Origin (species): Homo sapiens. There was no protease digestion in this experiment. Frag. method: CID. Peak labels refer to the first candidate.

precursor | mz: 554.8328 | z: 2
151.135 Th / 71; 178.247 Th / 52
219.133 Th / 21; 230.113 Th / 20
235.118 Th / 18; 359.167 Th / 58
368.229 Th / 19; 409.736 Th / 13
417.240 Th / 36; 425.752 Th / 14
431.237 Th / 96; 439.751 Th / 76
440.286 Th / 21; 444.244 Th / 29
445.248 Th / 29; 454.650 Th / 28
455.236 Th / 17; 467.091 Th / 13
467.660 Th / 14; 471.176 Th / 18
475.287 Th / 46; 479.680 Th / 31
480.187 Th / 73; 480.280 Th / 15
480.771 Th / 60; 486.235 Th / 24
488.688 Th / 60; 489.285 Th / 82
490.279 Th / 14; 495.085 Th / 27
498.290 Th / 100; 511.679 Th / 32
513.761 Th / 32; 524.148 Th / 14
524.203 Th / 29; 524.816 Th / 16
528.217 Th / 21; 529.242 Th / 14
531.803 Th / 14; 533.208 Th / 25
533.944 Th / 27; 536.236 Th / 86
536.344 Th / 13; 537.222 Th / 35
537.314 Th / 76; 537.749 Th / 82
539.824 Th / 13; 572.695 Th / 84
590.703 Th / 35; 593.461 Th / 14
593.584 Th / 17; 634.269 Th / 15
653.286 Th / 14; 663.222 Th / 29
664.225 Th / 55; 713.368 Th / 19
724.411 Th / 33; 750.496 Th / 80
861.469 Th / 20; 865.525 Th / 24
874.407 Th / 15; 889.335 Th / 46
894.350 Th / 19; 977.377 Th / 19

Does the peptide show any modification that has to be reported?
No, there is none to report.

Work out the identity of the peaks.
368.229: y3 +HVL | 750.496: y6 +RLI | 865.525: y7 +D | 359.167: b3 +SRD | 439.751: b7++ | 489.285: b8++ +V | 724.411: b6-NH3 | 861.469: b7-NH3 | 431.237: b7-NH3++ | 480.280: b8-H2O++ | 480.771: b8-NH3++

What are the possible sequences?
SRDRLIHVL
Match probability: 99%

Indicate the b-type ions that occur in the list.
b3, b7 and b8.

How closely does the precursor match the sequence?
With a calculated m/z of 554.8329, the error comes to -0.2 ppm.

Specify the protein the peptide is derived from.
Mitogen-activated protein kinase-binding protein 1 (MAPKBP1, O60336), residues 543 to 551; the same sequence is also encoded elsewhere (other genes: 1).